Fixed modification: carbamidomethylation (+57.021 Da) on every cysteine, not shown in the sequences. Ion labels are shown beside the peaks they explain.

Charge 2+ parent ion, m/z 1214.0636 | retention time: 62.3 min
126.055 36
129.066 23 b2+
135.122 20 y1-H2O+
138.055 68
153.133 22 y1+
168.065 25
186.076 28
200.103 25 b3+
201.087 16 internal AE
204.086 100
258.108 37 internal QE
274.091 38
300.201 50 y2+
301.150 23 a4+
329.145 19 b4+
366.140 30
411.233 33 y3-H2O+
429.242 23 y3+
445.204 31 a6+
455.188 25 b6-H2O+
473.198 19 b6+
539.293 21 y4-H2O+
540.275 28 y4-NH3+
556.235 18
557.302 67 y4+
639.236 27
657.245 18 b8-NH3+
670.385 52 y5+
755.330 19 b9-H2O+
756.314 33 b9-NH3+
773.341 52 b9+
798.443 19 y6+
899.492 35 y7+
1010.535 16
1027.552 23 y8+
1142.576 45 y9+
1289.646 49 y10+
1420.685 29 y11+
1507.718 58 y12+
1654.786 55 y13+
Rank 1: AGAEGSSNVFSMFDQTQIQEFK(+6)
Estimated confidence: 0.99
Competing matches: n/a
Modifications: a heavy SILAC label on K22; Elemental formula: C99[13C]6H157N27O37S; Calculated mass: 2426.1156 Da; Precursor error: -1.2 ppm; Matched intensity: 71%; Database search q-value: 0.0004; Protein's organism: Mus musculus; Precursor neutral mass: 2426.113 Da

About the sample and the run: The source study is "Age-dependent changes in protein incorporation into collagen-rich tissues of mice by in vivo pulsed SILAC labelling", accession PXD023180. Biological source: Mus musculus. Conditions of this sample: treatment: pulsed SILAC heavy lysine diet. Digestion enzyme: trypsin. Fragmentation technique: HCD.